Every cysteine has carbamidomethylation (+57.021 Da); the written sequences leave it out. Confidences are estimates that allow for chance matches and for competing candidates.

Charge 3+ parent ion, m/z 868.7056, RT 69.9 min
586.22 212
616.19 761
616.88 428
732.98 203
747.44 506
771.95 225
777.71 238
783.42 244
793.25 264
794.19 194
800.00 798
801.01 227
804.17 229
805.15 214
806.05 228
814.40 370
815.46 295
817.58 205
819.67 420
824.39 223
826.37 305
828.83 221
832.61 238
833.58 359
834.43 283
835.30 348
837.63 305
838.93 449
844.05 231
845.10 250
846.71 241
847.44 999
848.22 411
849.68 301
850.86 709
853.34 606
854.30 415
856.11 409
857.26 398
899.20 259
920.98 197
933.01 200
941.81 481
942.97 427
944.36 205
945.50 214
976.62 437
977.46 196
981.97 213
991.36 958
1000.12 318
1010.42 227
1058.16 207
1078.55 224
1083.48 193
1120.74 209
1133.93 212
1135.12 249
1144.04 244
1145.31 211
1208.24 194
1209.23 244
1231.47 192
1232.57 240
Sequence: unassigned

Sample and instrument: The enzyme used for digestion was trypsin. The technique used to fragment the peptides was CID. Fragment tolerance: 0.5 m/z.